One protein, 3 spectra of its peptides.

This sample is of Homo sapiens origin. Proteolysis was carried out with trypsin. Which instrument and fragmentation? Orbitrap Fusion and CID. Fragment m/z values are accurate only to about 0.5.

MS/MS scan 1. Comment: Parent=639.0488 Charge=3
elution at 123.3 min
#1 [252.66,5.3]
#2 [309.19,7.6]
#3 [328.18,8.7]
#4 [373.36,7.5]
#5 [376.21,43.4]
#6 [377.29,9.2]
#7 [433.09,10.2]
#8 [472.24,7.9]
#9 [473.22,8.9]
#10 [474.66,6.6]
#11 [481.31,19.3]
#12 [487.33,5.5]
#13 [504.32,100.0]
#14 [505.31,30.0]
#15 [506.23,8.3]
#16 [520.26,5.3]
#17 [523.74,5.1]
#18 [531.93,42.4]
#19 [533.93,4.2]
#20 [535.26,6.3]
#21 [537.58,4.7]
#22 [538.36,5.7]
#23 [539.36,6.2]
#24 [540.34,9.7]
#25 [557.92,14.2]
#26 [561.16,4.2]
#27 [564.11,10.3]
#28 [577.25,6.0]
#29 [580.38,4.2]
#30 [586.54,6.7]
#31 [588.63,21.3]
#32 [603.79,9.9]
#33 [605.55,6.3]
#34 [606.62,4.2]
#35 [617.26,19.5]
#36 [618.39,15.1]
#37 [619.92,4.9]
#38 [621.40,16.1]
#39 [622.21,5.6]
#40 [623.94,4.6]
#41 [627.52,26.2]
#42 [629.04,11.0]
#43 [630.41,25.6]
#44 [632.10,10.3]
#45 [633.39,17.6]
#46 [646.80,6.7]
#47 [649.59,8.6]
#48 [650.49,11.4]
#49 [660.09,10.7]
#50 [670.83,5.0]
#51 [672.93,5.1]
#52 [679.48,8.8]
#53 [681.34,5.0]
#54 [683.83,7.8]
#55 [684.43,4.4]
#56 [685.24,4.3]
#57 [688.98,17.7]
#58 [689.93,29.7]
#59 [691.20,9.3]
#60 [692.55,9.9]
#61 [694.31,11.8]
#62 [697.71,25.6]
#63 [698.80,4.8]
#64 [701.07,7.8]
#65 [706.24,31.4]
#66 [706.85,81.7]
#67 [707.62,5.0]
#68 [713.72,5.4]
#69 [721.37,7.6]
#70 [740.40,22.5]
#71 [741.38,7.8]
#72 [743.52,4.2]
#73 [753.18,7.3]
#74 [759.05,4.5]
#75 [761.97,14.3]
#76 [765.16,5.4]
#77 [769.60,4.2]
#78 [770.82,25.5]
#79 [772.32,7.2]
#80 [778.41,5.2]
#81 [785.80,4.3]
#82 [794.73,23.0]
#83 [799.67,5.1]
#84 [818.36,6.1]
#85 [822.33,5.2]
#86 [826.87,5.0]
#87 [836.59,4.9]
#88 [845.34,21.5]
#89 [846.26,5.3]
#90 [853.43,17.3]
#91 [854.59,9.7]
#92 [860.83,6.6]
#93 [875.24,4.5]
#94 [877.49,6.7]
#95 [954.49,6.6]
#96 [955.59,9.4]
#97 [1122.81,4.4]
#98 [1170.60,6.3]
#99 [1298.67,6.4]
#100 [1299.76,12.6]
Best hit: LLTPITTLTSEQIQK(tmt) (secure, 99%)
Ions assigned: 252.66 y2++, 309.19 y3++, 328.18 b3, 376.21 y1, 377.29 y1 iso1, 481.31 y6++, 504.32 y2, 505.31 y2 iso1, 520.26 b5-H2O, 531.93 y7++, 538.36 b5, 588.63 y8++, 617.26 y3, 621.40 b6-H2O, 622.21 b6-H2O iso1, 633.39 precursor-H2O+++, 706.85 b13++, 740.40 b7, 741.38 b7 iso1, 770.82 b14++, 794.73 y12++, 845.34 y13++, 853.43 b8, 854.59 b8 iso1, 954.49 b9, 1170.60 b11, 1298.67 b12

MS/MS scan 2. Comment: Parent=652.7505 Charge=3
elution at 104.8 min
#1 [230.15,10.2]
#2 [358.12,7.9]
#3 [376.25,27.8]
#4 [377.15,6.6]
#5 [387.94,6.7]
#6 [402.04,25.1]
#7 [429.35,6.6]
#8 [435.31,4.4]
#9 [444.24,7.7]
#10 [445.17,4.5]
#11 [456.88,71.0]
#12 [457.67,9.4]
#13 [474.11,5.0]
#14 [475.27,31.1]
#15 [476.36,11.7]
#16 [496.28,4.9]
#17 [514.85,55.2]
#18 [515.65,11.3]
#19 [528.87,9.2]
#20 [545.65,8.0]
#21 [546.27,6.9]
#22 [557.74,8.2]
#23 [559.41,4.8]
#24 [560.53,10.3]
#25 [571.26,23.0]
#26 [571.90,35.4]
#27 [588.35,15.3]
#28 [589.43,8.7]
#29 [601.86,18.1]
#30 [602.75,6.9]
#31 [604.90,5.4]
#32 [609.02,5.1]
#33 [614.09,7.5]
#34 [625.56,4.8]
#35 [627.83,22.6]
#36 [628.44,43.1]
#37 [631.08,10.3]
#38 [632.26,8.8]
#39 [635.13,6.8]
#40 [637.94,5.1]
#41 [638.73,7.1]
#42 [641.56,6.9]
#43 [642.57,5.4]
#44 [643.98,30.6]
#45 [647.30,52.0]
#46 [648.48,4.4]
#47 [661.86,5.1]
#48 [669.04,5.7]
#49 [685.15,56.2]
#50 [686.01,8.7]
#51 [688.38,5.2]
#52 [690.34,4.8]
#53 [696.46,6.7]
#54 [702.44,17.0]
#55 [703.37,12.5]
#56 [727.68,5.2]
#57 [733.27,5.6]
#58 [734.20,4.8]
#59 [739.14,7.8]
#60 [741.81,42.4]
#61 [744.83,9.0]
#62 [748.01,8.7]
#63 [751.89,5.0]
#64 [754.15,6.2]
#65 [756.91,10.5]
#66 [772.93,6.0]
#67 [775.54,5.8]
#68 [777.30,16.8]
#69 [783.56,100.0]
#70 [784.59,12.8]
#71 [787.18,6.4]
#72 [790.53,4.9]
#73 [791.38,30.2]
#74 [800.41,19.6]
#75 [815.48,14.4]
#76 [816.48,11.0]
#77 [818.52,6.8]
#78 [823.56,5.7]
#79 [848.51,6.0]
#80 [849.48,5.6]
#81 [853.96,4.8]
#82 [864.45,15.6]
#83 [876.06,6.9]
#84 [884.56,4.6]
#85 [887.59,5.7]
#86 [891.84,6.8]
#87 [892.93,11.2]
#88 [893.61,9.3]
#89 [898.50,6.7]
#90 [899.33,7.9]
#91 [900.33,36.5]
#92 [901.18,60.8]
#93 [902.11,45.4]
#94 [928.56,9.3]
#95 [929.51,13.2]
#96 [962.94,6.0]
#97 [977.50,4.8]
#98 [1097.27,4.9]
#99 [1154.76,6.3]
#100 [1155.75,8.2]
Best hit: (tmt)-QSK(tmt)PEILNLVK(tmt) (secure, 99%)
Ions assigned: 358.12 b1, 376.25 y1, 377.15 y1 iso1, 402.04 b3++, 475.27 y2, 476.36 y2 iso1, 514.85 b5++, 571.26 b6++ or y3-NH3, 588.35 y3, 627.83 b7++, 685.15 b8++, 702.44 y4, 741.81 b9++, 756.91 y9++, 791.38 b10++, 800.41 y10++, 815.48 y5, 928.56 y6, 1154.76 y8

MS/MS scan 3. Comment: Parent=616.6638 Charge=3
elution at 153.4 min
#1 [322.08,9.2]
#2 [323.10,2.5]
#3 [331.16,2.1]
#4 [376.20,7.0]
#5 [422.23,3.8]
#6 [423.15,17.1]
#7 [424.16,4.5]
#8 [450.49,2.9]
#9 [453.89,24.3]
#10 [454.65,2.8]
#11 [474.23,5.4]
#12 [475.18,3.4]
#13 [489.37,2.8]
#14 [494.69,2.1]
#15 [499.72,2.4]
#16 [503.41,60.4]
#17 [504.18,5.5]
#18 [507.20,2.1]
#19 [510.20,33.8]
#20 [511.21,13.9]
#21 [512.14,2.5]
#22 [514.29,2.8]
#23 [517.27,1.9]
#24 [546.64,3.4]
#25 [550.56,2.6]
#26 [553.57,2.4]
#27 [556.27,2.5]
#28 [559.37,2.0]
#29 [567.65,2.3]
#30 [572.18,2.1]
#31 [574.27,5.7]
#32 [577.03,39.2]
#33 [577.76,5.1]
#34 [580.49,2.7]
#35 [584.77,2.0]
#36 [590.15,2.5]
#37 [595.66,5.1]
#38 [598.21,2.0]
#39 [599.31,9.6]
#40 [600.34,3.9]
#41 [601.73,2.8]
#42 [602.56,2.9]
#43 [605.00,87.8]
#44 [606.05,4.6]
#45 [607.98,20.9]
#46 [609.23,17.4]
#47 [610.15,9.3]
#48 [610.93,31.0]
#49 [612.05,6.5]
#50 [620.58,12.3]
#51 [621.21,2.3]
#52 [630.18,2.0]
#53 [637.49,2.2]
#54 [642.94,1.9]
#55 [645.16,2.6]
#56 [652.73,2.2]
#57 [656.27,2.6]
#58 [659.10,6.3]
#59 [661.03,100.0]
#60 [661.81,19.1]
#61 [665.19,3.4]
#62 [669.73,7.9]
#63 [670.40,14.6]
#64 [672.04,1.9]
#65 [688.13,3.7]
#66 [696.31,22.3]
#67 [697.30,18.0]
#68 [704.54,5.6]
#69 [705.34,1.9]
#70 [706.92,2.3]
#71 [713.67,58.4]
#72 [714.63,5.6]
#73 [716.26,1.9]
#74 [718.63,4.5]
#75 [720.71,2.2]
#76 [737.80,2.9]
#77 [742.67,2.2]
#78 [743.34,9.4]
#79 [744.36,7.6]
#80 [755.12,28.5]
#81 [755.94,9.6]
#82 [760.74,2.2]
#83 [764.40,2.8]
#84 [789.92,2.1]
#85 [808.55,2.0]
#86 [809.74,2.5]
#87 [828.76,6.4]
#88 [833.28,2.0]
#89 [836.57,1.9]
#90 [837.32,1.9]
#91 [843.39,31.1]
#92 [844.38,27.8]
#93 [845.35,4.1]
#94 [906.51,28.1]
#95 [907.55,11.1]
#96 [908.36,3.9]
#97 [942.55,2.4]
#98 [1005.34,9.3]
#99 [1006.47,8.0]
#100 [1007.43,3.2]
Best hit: (tmt)-SLSPEYVFSVSTFR (secure, 99%)
Ions assigned: 322.08 y2, 423.15 y3, 424.16 y3 iso1, 453.89 b6++, 503.41 b7++, 510.20 y4, 511.21 y4 iso1, 517.27 b3, 577.03 b8++, 609.23 y5, 610.15 y5 iso1, 610.93 precursor-H2O+++, 620.58 b9++, 661.03 b10-H2O++, 696.31 y6, 713.67 b11++, 743.34 b5, 755.12 b12-H2O++, 843.39 y7, 906.51 b6, 907.55 b6 iso1, 942.55 y8, 1005.34 b7

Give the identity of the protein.
Collagen alpha-3(VI) chain (COL6A3, P12111).